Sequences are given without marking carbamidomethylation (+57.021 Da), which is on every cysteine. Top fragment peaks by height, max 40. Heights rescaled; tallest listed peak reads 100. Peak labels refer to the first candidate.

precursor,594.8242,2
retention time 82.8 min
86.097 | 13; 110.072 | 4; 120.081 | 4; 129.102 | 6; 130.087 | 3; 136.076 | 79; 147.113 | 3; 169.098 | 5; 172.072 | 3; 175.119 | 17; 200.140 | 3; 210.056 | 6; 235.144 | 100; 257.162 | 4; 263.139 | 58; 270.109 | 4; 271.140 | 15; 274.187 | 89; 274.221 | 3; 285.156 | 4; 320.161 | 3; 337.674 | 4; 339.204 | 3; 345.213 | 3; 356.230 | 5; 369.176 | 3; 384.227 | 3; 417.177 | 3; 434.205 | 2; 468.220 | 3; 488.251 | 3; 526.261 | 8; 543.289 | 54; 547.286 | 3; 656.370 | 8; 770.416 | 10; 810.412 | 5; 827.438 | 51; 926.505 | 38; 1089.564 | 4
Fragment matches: y1+ +R = 175.119, y2+ +V = 274.187, y5+ +PGD = 543.289, y6+ +L = 656.370, y7+ +N = 770.416, y8+ +G = 827.438, y9+ +V = 926.505, y10+ +Y = 1089.564, b2+ +VY = 263.139, y2-NH3+ = 257.162, y5-NH3+ = 526.261, y8-NH3+ = 810.412, a2+ = 235.144, int(GN) = 172.072, int(PGD) = 270.109, int(VGN) = 271.140, int(GNL) = 285.156, int(YVG) = 320.161, int(PGDV) = 369.176, int(VGNL) = 384.227, int(YVGN) = 434.205, imm L/I = 86.097, imm Y = 136.076
Candidates:
* VYVGNLPGDVR	near certain
Modified residues: none; Chemical formula: C53H85N15O16; Mass error: +3.3 ppm; Backbone bonds with an ion: 8 of 10; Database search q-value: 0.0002; Protein: Probable splicing factor, arginine/serine-rich 3 (rsp-3, Q9NEW6); Protein positions: 11-21; Taxon: Caenorhabditis elegans; Neutral mass: 1187.634 Da

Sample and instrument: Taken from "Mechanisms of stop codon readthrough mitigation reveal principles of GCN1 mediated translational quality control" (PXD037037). The study covers Caenorhabditis elegans and Homo sapiens. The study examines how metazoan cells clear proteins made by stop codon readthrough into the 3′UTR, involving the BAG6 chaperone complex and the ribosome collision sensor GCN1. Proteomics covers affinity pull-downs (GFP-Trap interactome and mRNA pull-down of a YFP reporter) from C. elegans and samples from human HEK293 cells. The peptides come from proteins digested with trypsin. Instrument: Q Exactive HF (fragmentation by HCD).